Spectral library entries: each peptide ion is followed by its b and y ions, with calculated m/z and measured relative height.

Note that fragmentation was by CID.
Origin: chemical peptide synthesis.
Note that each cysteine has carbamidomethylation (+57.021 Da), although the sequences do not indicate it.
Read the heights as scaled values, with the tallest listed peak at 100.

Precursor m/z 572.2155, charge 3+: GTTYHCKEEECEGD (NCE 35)
<191.066, 5> (y2)
<260.124, 1> (b3)
<320.109, 1> (y3)
<423.187, 1> (b4)
<424.690, 1> (b7^2)
<480.139, 5> (y4)
<489.211, 2> (b8^2)
<498.185, 1> (y8^2)
<553.732, 34> (b9^2)
<560.246, 100> (b5)
<578.200, 1> (y9^2)
<609.182, 3> (y5)
<618.253, 15> (b10^2)
<646.730, 1> (y10^2)
<698.269, 14> (b11^2)
<720.277, 1> (b6)
<728.261, 2> (y11^2)
<738.225, 1> (y6)
<762.790, 76> (b12^2)
<778.785, 19> (y12^2)
<791.301, 69> (b13^2)
<829.309, 1> (y13^2)
<848.372, 1> (b7)
<867.267, 1> (y7)
<977.415, 1> (b8)
<1106.457, 1> (b9)
<1155.393, 1> (y9)

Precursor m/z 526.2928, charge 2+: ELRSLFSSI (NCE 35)
<219.134, 54> (y2)
<243.134, 12> (b2)
<300.179, 3> (b5^2)
<306.166, 48> (y3)
<373.713, 2> (b6^2)
<399.235, 20> (b3)
<417.229, 11> (b7^2)
<453.234, 38> (y4)
<460.745, 100> (b8^2)
<486.267, 7> (b4)
<566.318, 2> (y5)
<599.351, 36> (b5)
<653.350, 13> (y6)
<746.420, 78> (b6)
<809.452, 19> (y7)
<833.452, 55> (b7)
<920.484, 60> (b8)
<922.536, 2> (y8)

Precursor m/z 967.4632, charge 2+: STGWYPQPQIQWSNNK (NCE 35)
<375.199, 1> (y3)
<432.188, 4> (b4)
<462.231, 6> (y4)
<509.259, 1> (y8^2)
<557.786, 1> (y9^2)
<595.251, 18> (b5)
<621.815, 1> (y10^2)
<648.310, 9> (y5)
<670.341, 10> (y11^2)
<692.304, 2> (b6)
<751.873, 15> (y12^2)
<776.369, 12> (y6)
<820.362, 12> (b7)
<889.453, 5> (y7)
<917.415, 1> (b8)
<1017.511, 1> (y8)
<1045.474, 2> (b9)
<1114.564, 51> (y9)
<1158.558, 8> (b10)
<1242.623, 3> (y10)
<1286.616, 5> (b11)
<1339.675, 100> (y11)
<1472.696, 5> (b12)
<1502.739, 11> (y12)
<1559.728, 1> (b13)
<1673.771, 1> (b14)
<1688.818, 1> (y13)
<1745.839, 1> (y14)
<1787.814, 1> (b15)

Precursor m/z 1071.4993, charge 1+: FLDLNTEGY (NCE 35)
<368.145, 2> (y3)
<376.187, 19> (b3)
<469.193, 4> (y4)
<489.271, 10> (b4)
<583.236, 24> (y5)
<603.314, 42> (b5)
<696.320, 15> (y6)
<704.361, 39> (b6)
<811.347, 14> (y7)
<833.404, 100> (b7)
<890.425, 48> (b8)
<924.431, 3> (y8)

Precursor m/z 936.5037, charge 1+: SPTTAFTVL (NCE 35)
<387.187, 2> (b4)
<458.225, 6> (b5)
<479.286, 2> (y4)
<550.324, 2> (y5)
<605.293, 18> (b6)
<651.371, 1> (y6)
<706.341, 22> (b7)
<752.419, 2> (y7)
<805.409, 100> (b8)
<849.472, 1> (y8)